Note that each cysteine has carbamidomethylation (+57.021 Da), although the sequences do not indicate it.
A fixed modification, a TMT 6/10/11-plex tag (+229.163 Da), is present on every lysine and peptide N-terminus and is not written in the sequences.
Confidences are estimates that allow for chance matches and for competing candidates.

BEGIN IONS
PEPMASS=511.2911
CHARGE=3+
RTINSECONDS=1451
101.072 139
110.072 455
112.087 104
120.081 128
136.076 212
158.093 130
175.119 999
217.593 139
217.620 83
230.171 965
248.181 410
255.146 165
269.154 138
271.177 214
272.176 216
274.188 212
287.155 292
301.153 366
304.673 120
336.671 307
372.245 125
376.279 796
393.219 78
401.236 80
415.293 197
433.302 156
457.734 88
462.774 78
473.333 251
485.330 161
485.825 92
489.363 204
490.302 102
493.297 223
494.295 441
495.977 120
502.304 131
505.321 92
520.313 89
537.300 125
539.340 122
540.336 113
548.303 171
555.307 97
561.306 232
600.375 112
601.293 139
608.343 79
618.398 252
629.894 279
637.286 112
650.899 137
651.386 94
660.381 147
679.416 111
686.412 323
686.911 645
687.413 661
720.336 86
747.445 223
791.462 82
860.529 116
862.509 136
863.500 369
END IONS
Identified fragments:
mz,ion
376.28,y1
489.36,y2
618.40,y3
747.45,y4
860.53,y5
601.29,b3
301.15,b3²⁺
336.67,b4²⁺
393.22,b5²⁺
457.73,b6²⁺
537.30,b3-CH4SO
110.07,immonium H
230.17,intact tag
Likeliest peptide: M(ox)SHALEEIK (confidence 99%)
Formula: C61[13C]8H116N14[15N]2O20S
Matched intensity: 29%
Bond coverage: 6 of 8
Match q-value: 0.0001
Source protein: KH domain-containing, RNA-binding, signal transduction-associated protein 2 (Khdrbs2, Q920F3)
Location: 148-156
Precursor neutral mass: 1530.851 Da
Order not shown by the fragments: M1-H3

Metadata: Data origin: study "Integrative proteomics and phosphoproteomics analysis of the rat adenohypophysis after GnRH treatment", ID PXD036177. The biological material was derived from Rattus norvegicus. Experimental condition: material: adenohypophysis; multiplexed conditions: negative control and GnRH (gonadorelin) treated. The digestion used trypsin. Measured on Q Exactive HF (HCD).